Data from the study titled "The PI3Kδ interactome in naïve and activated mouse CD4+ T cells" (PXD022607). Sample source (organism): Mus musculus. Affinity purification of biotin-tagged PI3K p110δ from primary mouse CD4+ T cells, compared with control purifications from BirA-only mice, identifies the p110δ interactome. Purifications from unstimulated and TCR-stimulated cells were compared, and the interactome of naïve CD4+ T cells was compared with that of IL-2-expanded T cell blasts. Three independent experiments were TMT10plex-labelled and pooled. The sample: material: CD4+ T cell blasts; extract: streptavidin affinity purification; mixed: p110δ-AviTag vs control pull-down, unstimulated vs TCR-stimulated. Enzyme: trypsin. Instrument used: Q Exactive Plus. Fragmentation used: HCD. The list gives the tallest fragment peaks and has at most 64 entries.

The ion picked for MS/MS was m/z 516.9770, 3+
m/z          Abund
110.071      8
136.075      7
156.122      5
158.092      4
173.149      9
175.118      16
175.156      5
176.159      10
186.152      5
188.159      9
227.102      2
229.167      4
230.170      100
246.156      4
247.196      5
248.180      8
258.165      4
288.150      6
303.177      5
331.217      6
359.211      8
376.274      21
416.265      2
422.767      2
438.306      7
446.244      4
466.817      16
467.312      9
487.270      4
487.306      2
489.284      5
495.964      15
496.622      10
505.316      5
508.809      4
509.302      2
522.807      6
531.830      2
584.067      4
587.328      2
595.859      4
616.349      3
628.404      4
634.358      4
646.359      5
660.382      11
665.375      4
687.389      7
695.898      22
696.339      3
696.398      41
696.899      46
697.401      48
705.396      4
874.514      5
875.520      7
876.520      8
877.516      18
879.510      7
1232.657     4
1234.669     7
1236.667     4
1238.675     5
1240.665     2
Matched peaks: y1 376.274, y2 505.316, y3 634.358, y4 705.396, y5^2 531.830, y6^2 595.859, b1 359.211, b2 487.270, b3^2 422.767, b5^2 522.807, b6^2 587.328, y2-18 487.306, y3-18 616.349, y4-18 687.389, a1 331.217, tag ion 230.170
Call: (+229.16)-EQK(+229.16)AEEK(+229.16) (0.90)
Modified residues: a TMT 6/10/11-plex tag on the N-terminus, a TMT 6/10/11-plex tag on K3 and a TMT 6/10/11-plex tag on K7 | Precursor mass error: -2.3 ppm | Share of listed intensity explained: 29% | Backbone bonds with an ion: 6 of 6 | Organism: Mus musculus | Observed mass: 1547.909 Da